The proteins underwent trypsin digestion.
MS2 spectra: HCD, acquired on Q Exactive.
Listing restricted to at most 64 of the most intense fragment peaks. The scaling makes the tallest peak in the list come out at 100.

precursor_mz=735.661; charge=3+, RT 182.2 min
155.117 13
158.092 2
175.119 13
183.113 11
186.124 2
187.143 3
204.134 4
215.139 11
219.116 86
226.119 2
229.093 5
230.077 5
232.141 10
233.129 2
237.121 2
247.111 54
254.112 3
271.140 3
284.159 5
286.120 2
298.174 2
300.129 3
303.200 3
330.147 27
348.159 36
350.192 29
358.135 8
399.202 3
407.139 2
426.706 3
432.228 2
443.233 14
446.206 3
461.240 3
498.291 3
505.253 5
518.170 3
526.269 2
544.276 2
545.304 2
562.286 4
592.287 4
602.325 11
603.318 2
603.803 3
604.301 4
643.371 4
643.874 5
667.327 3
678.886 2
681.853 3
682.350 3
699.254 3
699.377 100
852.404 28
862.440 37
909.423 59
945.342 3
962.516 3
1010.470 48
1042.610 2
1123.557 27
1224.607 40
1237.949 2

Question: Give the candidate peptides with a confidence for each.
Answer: NDQC[Carbamidomethyl]YTYAGGNVYPGEQLR
Match confidence: 0.99
Alternatives: n/a

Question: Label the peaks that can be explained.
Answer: {"y1": 175.119, "y4": 545.304, "y5": 602.325, "y6": 699.377, "y6²⁺": 350.192, "y7": 862.440, "b2": 230.077, "b3": 358.135, "b4": 518.170, "b7": 945.342, "y1-NH3": 158.092, "y6-NH3": 682.350, "internal GGN": 229.093, "internal GNV": 271.140, "internal AGGN": 300.129}

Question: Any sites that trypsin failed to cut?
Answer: None were missed.

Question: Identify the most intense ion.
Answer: m/z 699.377 is y6: the last 6 residues (PGEQLR), charge 1+.